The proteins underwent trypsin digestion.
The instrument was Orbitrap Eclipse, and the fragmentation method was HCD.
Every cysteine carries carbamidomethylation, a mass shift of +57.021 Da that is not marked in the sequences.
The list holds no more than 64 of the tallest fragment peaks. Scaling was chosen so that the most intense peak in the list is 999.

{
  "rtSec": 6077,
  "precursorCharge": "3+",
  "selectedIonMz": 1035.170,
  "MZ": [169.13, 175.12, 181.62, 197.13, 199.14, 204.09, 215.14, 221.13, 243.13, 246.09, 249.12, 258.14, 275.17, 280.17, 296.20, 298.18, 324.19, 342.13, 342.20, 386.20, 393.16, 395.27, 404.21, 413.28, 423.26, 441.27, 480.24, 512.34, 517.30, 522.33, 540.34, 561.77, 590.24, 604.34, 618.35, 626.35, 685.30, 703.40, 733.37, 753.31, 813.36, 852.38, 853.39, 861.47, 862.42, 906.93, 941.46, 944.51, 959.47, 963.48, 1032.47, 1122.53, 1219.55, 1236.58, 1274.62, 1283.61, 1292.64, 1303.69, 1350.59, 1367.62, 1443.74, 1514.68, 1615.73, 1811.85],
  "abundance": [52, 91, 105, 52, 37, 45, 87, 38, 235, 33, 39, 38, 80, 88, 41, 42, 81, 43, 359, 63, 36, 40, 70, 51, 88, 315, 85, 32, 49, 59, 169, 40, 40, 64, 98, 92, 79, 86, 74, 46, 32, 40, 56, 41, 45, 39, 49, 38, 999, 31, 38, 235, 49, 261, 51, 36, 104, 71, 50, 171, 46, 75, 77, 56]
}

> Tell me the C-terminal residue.
Lysine [K].

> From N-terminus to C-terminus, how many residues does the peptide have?
Number of residues: 27.

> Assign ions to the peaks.
y2 275.17 | y3 404.21 | y4 517.30 | y5 618.35 | y6 733.37 | y7 862.42 | y8 959.47 | y8 2+ 480.24 | y9 1122.53 | y9 2+ 561.77 | y10 1236.58 | y11 1367.62 | y12 1514.68 | y13 1615.73 | y15 1811.85 | b2 243.13 | b3 342.20 | b4 441.27 | b5 540.34 | b6 703.40 | b8 861.47 | b12 1292.64 | y2-NH3 258.14 | y3-H2O 386.20 | y8-H2O 941.46 | y10-NH3 1219.55 | y11-NH3 1350.59 | b3-H2O 324.19 | b4-H2O 423.26 | b5-H2O 522.33 | b9-H2O 944.51 | b12-H2O 1274.62 | a2 215.14 | a4 413.28 | a5 512.34 | int. PV-CO 169.13 | int. PV 197.13 | int. VV 199.14 | int. TF-CO 221.13 | int. MN 246.09 | int. TF 249.12 | int. PVT-H2O 280.17 | int. PVT 298.18 | int. PED 342.13 | int. FMN 393.16 | int. PEDTLE 685.30

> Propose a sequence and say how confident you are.
ELVVVYGTTENSPVTFMNYPEDTLEQK
Confidence: 99%
Lower-ranked matches: none found

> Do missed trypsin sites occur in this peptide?
No site was missed.

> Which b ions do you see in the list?
b2, b3, b4, b5, b6, b8 and b12.